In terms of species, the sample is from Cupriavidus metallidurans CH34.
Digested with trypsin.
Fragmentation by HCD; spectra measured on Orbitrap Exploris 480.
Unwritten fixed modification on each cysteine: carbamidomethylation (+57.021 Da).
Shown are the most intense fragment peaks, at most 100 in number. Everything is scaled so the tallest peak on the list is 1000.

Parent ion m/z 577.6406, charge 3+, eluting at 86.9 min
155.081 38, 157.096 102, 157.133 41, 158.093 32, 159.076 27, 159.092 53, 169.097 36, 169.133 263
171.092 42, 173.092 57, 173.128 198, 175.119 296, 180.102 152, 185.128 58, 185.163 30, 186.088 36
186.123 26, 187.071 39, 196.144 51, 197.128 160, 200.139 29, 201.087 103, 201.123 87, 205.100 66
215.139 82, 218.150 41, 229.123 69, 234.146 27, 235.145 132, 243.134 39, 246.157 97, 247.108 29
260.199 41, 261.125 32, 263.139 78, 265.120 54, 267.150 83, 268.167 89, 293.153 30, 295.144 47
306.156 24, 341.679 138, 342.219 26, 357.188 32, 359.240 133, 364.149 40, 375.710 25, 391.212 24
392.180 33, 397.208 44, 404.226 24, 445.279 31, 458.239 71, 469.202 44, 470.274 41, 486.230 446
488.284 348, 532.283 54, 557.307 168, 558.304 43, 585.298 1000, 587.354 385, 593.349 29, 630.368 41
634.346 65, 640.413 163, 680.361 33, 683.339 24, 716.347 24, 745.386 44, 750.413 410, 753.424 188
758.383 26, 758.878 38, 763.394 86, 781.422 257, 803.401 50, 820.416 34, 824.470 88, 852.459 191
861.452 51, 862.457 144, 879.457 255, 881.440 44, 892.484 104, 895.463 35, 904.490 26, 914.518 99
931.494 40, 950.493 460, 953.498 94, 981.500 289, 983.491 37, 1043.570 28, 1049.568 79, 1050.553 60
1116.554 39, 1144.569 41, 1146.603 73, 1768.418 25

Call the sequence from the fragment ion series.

From precursor m/z 577.6406 and charge 3+, the neutral mass comes to 1729.900 Da.

y series (read from the C-terminus; start 19.018, water plus a proton):
y1 175.119: +156.101 = R
y2 246.157: +71.038 = A
y3 359.240: +113.083 = L/I
y4 488.284: +129.044 = E
y5 587.354: +99.070 = V
y6 750.413: +163.059 = Y
y7 879.457: +129.044 = E
y8 950.493: +71.036 = A
y9 1049.568: +99.075 = V
Subtracting the last y ion from MH+: 681.34 = a gap of unknown composition

b series, read from the N-terminus, beginning at a proton (1.007):
b ion 357.188: +356.181 = a gap of unknown composition
b ion 486.230: +129.042 = E
b ion 585.298: +99.068 = V
b ion 781.422: +196.124 = a gap that fits P + V (order open)
b ion 852.459: +71.037 = A
b ion 981.500: +129.041 = E
b ion 1144.569: +163.069 = Y

The complement of y 1049.568 lies 97.05 from b 585.298: P

The steps fix [356.181]EVPVAEYVELAR, where a mass stands for residues that they leave open. Any L could be I.

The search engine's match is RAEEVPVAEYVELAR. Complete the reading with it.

The gap of 356.181 is RAE, calculated 356.181.
The whole peptide comes to 1729.900 Da, against 1729.900 measured.

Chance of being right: 99%
Fragment annotation: b5 at 585.298; y8 at 950.493; b4 at 486.230; y6 at 750.413; y5 at 587.354; y4 at 488.284; y1 at 175.119; b9 at 981.500; internal VP-CO at 169.133; b7 at 781.422; y7 at 879.457; b8 at 852.459; a7 at 753.424; a5 at 557.307; internal VP at 197.128; b6(2+) at 341.679; y3 at 359.240; internal YV-CO at 235.145; internal AE at 201.087; y2 at 246.157; a9 at 953.498; internal PVA at 268.167; internal EL-CO at 215.139; y9 at 1049.568; internal YV at 263.139; a4 at 458.239; internal LA at 185.128; internal AE-CO at 173.092; y7-H2O at 861.452; b4-NH3 at 469.202; internal PVAE at 397.208; internal LA-CO at 157.133; y4-H2O at 470.274; b10 at 1144.569; internal AEY at 364.149; internal EL at 243.134; internal EYV at 392.180; y1-NH3 at 158.093; b3 at 357.188; b5(2+) at 293.153; y6(2+) at 375.710; b7(2+) at 391.212